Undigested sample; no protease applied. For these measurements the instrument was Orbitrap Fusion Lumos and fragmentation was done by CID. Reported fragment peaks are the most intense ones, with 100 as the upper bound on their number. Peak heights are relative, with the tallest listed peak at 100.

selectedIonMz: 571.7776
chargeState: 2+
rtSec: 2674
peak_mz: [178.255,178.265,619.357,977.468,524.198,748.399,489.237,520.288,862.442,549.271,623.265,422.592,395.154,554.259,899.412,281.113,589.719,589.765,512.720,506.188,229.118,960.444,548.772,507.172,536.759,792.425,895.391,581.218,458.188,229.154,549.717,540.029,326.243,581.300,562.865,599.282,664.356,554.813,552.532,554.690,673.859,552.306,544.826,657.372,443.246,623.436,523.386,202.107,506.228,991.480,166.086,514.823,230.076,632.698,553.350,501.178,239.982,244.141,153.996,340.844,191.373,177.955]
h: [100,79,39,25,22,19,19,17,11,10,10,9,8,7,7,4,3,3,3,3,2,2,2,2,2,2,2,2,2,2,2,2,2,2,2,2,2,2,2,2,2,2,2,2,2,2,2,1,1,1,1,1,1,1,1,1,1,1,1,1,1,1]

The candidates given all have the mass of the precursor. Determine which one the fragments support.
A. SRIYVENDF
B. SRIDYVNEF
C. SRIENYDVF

The answer is A, SRIYVENDF. The matched b and y ions number 13 for A, 5 for B and 5 for C.

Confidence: 99%
Fragment annotation: 166.086 is y1, 281.113 is y2, 395.154 is y3, 524.198 is y4, 623.265 is y5, 899.412 is y7, 244.141 is b2, 520.288 is b4, 619.357 is b5, 748.399 is b6, 862.442 is b7, 977.468 is b8, 489.237 is b8(2+), 506.188 is y4-H2O, 507.172 is y4-NH3, 960.444 is b8-NH3, 229.118 is internal VE, 230.076 is internal ND, 458.188 is internal VEND